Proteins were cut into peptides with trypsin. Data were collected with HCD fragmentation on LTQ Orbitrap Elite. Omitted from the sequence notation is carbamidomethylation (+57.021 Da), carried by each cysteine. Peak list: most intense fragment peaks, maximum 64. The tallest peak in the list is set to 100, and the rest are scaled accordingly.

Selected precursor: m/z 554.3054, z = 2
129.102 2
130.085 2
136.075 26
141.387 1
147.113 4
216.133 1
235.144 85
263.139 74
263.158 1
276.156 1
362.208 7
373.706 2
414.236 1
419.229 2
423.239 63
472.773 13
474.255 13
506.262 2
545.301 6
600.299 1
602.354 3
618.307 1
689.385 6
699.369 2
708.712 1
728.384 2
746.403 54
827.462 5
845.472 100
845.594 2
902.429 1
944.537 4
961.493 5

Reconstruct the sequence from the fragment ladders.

The precursor is at m/z 554.3054, its charge is 2+, and its neutral mass is 1106.596 Da.

y series, reading in from the C-terminus, initial value water plus a proton (19.018):
y1 147.113: +128.095 = K
y2 276.156: +129.043 = E
y4 474.255: +198.099 = a gap, perhaps P + T
y5 602.354: +128.099 = K
y6 689.385: +87.031 = S
y7 746.403: +57.018 = G
y8 845.472: +99.069 = V
y9 944.537: +99.065 = V
Mass difference, last y ion to MH+: 163.07 = Y

b series, read from the N-terminus, starting from a proton (1.007):
b2 263.139: +262.132 = a gap, perhaps V + Y
b3 362.208: +99.069 = V
b4 419.229: +57.021 = G
b5 506.262: +87.033 = S
b 961.493: +455.231 = a stretch of undetermined residues
Going from the last b ion to the whole peptide (MH+ minus water): 128.10 = K

These steps get as far as YVVGSK[198.099 Da]EK, leaving the gaps open.

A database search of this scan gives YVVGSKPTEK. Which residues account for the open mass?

PT weighs 198.100, for the gap of 198.099.
Peptide mass: 1106.597 Da (calculated).

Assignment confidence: high, 99%
Explained peaks:
129.102: y1-H2O
130.085: y1-NH3
136.075: immonium Y
147.113: y1
216.133: internal SK
235.144: a2
263.139: b2
276.156: y2
362.208: b3
373.706: y7^2
414.236: y8-H2O^2
419.229: b4
423.239: y8^2
472.773: y9^2
474.255: y4
506.262: b5
545.301: precursor-H2O^2
602.354: y5
689.385: y6
746.403: y7
827.462: y8-H2O
845.472: y8
944.537: y9
961.493: b9